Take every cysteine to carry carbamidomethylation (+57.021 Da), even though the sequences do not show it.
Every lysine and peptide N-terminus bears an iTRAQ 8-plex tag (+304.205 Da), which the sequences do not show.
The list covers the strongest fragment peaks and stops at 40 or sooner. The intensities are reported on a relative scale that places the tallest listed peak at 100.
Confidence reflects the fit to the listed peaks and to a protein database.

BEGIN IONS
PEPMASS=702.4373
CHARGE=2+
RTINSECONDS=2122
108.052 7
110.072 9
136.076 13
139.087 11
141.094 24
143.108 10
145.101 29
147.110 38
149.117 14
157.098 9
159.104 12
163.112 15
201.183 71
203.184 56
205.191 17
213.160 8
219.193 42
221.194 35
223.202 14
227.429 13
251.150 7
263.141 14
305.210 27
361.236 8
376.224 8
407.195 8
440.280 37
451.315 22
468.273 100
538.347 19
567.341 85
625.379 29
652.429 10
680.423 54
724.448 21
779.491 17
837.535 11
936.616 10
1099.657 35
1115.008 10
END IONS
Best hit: YVIVSSK
Match confidence: 99%
PTMs: only the fixed ones | Formula: C51[13C]14H110N14[15N]2O17 | Calculated mass: 1402.8645 Da | Cleavages seen: 6 of 6 | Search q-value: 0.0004 | Neutral mass: 1402.860 Da | Residues the ladder does not order: none
Fragment annotation: 468.273 = b1 | 567.341 = b2 | 680.423 = b3 | 440.280 = a1 | 625.379 = y3 | 305.210 = whole tag | 451.315 = y1 | 724.448 = y4 | 538.347 = y2 | 779.491 = b4 | 136.076 = Imm-Y | 837.535 = y5 | 652.429 = a3 | 213.160 = int. VI

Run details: The sample comes from Capra hircus. The protease here was trypsin. Measurements were performed with Q Exactive HF as the instrument.